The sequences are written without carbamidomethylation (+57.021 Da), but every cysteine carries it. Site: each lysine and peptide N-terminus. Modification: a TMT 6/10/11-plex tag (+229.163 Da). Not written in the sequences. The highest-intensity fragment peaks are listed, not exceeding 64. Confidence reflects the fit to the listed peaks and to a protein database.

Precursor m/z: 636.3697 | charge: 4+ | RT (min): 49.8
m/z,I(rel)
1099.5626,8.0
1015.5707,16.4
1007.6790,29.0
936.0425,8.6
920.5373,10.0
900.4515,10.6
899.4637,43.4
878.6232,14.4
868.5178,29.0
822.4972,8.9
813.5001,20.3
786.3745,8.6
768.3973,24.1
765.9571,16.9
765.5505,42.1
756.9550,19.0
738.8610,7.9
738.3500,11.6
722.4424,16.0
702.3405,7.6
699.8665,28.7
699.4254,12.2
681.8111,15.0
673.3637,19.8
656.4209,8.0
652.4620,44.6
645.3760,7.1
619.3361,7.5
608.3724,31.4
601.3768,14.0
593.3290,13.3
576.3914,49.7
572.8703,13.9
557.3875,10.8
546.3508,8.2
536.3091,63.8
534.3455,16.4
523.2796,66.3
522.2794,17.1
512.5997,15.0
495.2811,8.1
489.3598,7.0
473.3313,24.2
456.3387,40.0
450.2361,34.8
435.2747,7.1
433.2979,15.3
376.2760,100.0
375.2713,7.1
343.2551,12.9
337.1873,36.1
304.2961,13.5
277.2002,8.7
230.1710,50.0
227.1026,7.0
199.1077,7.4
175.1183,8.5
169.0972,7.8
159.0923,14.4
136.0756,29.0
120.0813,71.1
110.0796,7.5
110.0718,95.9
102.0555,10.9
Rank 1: IIPVLLEHGLESLPEHCK (99%)
Molecular formula: C110[13C]8H194N26[15N]2O31S; Calculated monoisotopic mass: 2541.4395 Da; Cleavages seen: 14 of 17; Protein's organism: Rattus norvegicus; Precursor neutral mass: 2541.450 Da
Peak assignments:
| m/z | ion |
|---|---|
| 376.2760 | y1+ |
| 110.0718 | immonium H |
| 536.3091 | y2+ |
| 230.1710 | cleaved tag |
| 652.4620 | b4+ |
| 899.4637 | y5+ |
| 765.5505 | b5+ |
| 456.3387 | b2+ |
| 337.1873 | y3++ |
| 450.2361 | y5++ |
| 1007.6790 | b7+ |
| 699.8665 | y10++ |
| 768.3973 | y11++ |
| 813.5001 | b13-H2O++ |
| 673.3637 | y3+ |
| 756.9550 | b12-H2O++ |
| 765.9571 | b12++ |
| 722.4424 | b11++ |
| 512.5997 | y11+++ |
| 878.6232 | b6+ |
| 601.3768 | b9++ |
| 572.8703 | b8++ |
| 343.2551 | b1+ |
| 102.0555 | immonium E |
| 822.4972 | b13++ |
| 1099.5626 | y7+ |
| 199.1077 | int(PE-CO) |
| 227.1026 | int(PE) |

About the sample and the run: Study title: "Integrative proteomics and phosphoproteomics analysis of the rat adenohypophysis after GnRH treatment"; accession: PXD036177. The biological source of the sample is Rattus norvegicus. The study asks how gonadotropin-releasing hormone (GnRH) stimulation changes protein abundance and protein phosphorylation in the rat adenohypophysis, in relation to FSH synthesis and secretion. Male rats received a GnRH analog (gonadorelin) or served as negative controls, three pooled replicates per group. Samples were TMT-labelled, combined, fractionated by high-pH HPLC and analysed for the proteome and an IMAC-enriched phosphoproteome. Conditions of this sample: material: adenohypophysis; multiplexed conditions: negative control and GnRH (gonadorelin) treated. Digested with trypsin. MS instrument: Q Exactive HF | fragmentation: HCD.